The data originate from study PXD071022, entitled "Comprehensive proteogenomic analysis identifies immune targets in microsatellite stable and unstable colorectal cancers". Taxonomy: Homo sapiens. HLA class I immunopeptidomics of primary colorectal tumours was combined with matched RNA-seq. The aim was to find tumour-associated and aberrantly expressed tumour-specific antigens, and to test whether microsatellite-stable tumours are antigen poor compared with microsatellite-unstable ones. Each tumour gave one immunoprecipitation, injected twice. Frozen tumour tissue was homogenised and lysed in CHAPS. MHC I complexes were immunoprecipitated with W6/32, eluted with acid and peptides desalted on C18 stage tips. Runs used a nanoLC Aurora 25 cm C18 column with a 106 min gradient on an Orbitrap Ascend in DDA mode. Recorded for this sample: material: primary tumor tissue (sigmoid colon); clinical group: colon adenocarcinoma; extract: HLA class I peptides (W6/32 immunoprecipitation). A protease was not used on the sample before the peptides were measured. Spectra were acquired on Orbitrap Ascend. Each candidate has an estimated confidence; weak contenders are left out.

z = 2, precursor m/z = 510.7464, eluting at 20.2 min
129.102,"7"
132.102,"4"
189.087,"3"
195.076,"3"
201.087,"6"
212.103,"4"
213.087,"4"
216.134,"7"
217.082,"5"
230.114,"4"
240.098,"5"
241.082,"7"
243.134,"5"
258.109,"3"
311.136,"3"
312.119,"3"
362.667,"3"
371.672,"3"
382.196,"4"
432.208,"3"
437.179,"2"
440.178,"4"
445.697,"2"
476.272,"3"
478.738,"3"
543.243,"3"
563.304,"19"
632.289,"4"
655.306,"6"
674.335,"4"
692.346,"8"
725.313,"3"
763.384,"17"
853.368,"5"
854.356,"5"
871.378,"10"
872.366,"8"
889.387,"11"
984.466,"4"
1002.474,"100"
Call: QEAESKSEL (prob. 0.99)
Calculated mass: 1019.4771 Da | Organism: Homo sapiens | Observed mass: 1019.478 Da | Order not shown by the fragments: Q1-E2, K6-E8
Annotation: y1 = 132.102, internal ES-28 = 189.087, internal EA = 201.087, internal SK = 216.134, internal ES = 217.082, a2 = 230.114, b2-18 = 240.098, b2-17 = 241.082, y2-18 = 243.134, b2 = 258.109, b3-18 = 311.136, b3-17 = 312.119, b7-18^2 = 371.672, y7^2 = 382.196, internal ESKS = 432.208, b4-18 = 440.178, y4 = 476.272, y5 = 563.304, b6-18 = 655.306, y6-18 = 674.335, y6 = 692.346, y7 = 763.384, b8-18 = 871.378, b8-17 = 872.366, b8 = 889.387